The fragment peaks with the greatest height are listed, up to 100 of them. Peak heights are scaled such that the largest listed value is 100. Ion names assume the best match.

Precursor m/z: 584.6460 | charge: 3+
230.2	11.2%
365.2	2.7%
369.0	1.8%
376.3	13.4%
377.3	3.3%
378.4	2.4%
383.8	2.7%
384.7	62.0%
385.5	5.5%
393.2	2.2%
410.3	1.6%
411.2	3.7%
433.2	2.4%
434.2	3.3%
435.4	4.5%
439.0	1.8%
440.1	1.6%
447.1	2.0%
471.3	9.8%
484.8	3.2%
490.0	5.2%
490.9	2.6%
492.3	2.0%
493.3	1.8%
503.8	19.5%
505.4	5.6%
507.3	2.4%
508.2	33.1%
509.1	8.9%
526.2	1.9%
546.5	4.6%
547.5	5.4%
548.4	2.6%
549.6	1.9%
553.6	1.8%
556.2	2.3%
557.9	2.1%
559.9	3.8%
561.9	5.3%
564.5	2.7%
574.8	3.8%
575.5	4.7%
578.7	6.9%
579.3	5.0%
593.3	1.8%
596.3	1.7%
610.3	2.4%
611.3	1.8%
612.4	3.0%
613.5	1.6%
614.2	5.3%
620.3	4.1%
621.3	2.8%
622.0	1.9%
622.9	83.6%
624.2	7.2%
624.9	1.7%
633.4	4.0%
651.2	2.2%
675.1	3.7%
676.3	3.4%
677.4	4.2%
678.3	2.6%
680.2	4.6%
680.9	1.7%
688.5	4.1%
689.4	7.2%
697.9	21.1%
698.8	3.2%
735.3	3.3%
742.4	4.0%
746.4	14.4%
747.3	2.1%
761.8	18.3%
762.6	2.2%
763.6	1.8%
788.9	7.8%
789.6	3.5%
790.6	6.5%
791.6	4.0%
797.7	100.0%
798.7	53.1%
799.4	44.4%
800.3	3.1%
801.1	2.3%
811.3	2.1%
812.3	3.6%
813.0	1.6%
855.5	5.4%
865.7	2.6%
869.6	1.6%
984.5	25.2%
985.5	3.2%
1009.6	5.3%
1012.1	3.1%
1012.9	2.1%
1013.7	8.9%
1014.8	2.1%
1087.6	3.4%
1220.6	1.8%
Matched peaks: 365.2 a1 | 376.3 y1 | 377.3 y1 isotope | 393.2 b1 | 503.8 b6^2 | 505.4 y2 | 508.2 b2 | 509.1 b2 isotope | 622.9 y8^2 | 633.4 y3 | 742.4 b4 | 746.4 y4 | 747.3 y4 isotope | 855.5 b5
Call: (tmt)-YDSFIELQEK(tmt) plus a sodium ion in place of a proton (+21.982 Da), site not determined
Confidence: 0.90
Measured neutral mass: 1750.916 Da

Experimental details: Organisms in this study: Homo sapiens and Mus musculus. Recorded for this sample: material: sorted blood reticulocytes; method: TMT multiplexed, SPS-MS3 with FAIMS; fraction: BPRP fraction 04. The digest was prepared with trypsin. Method used for fragmentation: CID. Fragment tolerance: 0.5 m/z.